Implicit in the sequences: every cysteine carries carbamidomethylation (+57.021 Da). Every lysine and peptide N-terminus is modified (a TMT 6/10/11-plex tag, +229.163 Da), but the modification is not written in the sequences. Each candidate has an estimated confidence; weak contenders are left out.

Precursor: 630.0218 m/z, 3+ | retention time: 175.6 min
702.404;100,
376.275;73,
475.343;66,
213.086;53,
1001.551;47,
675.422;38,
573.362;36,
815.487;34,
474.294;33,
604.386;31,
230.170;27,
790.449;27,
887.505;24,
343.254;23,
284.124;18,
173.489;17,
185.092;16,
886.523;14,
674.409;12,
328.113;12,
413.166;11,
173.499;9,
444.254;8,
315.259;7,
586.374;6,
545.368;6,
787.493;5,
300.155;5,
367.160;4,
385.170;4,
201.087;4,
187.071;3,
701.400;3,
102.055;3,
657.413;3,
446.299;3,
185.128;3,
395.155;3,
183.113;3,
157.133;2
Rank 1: LMVELADPDAEVK - 99%
PTMs: only the fixed ones
Chemical formula: C78[13C]8H144N16[15N]2O26S
Calculated monoisotopic mass: 1887.0429 Da
Matched intensity: 95%
Backbone bonds with an ion: 12 of 12
Measured neutral mass: 1887.044 Da
Annotation: 102.06 E immonium, 157.13 int(LA-CO), 185.09 int(DP-CO), 185.13 int(LA), 187.07 int(AD), 201.09 int(AE), 213.09 int(DP), 230.17 tag ion, 284.12 int(ADP), 300.16 int(LAD), 315.26 a1, 328.11 int(DPD), 343.25 b1, 376.28 y1, 413.17 int(PDAE), 444.25 y6++, 446.30 a2, 474.29 b2, 475.34 y2, 545.37 a3, 573.36 b3, 586.37 y3-H2O, 604.39 y3, 657.41 y4-H2O, 674.41 a4, 675.42 y4, 702.40 b4, 787.49 a5, 790.45 y5, 815.49 b5, 886.52 b6, 887.51 y6, 1001.55 b7

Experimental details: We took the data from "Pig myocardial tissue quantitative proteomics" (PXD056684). The specimen is from Sus scrofa domesticus. Recorded for this sample: strain: Large White; material: myocardial tissue. The peptides come from proteins digested with trypsin. Fragment spectra were generated by HCD and measured on Orbitrap Fusion.